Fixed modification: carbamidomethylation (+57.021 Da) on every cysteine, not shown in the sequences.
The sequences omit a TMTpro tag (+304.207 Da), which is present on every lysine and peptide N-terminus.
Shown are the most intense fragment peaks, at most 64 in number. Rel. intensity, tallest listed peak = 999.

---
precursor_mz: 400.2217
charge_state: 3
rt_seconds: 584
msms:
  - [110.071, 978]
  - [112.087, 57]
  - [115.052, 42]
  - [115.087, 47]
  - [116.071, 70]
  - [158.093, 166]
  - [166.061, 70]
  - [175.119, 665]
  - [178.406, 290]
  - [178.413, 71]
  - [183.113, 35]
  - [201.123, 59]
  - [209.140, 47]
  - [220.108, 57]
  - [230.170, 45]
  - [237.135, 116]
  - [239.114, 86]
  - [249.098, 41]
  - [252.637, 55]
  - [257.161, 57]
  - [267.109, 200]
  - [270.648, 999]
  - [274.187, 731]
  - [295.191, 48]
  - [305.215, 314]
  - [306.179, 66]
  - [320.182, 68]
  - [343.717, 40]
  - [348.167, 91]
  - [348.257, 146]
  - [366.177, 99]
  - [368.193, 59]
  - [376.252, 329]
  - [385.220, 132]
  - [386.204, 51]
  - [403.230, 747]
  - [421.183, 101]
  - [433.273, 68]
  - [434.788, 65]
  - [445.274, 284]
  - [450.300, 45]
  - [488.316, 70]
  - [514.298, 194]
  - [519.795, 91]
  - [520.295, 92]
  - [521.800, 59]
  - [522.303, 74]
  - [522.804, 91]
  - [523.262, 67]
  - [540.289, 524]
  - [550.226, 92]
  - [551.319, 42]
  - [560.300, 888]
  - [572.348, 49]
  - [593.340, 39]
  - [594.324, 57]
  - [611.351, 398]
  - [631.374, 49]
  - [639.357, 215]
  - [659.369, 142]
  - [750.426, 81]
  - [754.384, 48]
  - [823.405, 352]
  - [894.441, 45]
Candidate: AS[Dehydrated]DVHEVR, probability 80% or ASD[Dehydrated]VHEVR, probability 10%
The fragments leave the site open.
Protein: Pyruvate kinase PKM (PKM, P14618) | Position in protein: 248-255 | Protein's organism: Homo sapiens
Fragment ions under the best match: 110.071 [imm(H)], 112.087 [imm(R-NH3)], 158.093 [y1-NH3], 175.119 [y1], 209.140 [VH-CO internal], 237.135 [VH internal], 239.114 [HE-CO internal], 249.098 [HE-H2O internal], 257.161 [y2-NH3], 267.109 [HE internal], 270.648 [y4++], 274.187 [y2], 305.215 [intact tag], 320.182 [y5++], 348.167 [VHE-H2O internal], 348.257 [a1], 366.177 [VHE internal], 376.252 [b1], 385.220 [y3-H2O], 386.204 [y3-NH3], 403.230 [y3], 421.183 [S[Dehydrated]DVH internal], 445.274 [b2], 523.262 [y4-NH3], 540.289 [y4], 560.300 [b3], 631.374 [a4], 639.357 [y5], 659.369 [b4], 754.384 [y6], 823.405 [y7]

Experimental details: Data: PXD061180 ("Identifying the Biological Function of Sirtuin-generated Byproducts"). The sample was obtained from Homo sapiens. Proteins were cut into peptides with trypsin. Measured on Orbitrap Fusion Lumos (HCD).